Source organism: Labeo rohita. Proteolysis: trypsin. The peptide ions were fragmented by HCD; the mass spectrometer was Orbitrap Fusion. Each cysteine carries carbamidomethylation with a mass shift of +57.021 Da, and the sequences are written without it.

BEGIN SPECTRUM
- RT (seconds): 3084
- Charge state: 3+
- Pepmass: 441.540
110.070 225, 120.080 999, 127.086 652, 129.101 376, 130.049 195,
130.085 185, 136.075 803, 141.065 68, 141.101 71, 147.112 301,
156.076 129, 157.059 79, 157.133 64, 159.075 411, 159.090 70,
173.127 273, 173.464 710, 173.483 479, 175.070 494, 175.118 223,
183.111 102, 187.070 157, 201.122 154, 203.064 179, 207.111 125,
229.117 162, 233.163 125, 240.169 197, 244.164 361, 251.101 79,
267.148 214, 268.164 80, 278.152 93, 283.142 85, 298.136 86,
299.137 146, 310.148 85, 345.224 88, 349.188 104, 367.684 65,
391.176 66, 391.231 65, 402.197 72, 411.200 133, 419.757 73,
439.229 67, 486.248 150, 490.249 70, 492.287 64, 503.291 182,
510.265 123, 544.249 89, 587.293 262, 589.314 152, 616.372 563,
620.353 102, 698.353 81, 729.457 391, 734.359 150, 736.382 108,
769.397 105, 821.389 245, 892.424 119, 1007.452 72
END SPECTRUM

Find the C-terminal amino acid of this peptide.
K (lysine).

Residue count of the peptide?
Number of residues: 12.

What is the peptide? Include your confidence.
DSLDASFTHAMK
Match confidence: 0.99

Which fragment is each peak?
110.07: imm(H), 120.08: imm(F), 129.10: y1-H2O, 130.09: y1-NH3, 147.11: y1, 175.07: a2, 203.06: b2, 278.15: y2, 298.14: b3-H2O, 310.15: internal THA, 349.19: y3, 367.68: y6++, 402.20: y7-H2O++, 411.20: y7++, 486.25: y4, 587.29: y5, 734.36: y6, 821.39: y7, 892.42: y8, 1007.45: y9

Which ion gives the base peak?
The peak at m/z 120.080 is the ion imm(F), which here means the immonium ion of phenylalanine.